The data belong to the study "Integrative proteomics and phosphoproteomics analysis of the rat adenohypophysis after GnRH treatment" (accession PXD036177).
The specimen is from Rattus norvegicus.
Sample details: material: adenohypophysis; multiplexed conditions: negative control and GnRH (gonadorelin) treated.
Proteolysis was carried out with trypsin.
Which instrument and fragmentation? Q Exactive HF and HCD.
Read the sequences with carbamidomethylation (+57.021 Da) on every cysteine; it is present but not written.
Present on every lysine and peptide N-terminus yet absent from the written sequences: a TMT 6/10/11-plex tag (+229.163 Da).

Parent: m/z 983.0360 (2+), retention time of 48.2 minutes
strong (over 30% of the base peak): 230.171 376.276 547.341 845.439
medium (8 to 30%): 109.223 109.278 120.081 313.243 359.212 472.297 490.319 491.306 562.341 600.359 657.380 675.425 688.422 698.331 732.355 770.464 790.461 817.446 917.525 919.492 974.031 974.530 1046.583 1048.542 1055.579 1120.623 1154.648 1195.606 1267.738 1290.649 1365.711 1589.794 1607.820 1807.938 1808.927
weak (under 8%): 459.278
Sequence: EIQGLFEEDIADK
Probability: 99%
Mods: only the fixed ones; Intensity explained: 61%; Backbone bonds with an ion: 12 of 12; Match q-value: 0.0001; Taxon: Rattus norvegicus
Fragment matches:
- 376.276: y1
- 491.306: y2
- 562.341: y3
- 675.425: y4
- 790.461: y5
- 919.492: y6
- 1048.542: y7
- 1195.606: y8
- 1365.711: y10
- 359.212: b1
- 472.297: b2
- 600.359: b3
- 657.380: b4
- 770.464: b5
- 917.525: b6
- 1046.583: b7
- 1290.649: b9
- 1589.794: b12
- 974.031: precursor-H2O++
- 974.530: precursor-NH3++
- 120.081: imm. F
- 230.171: tag ion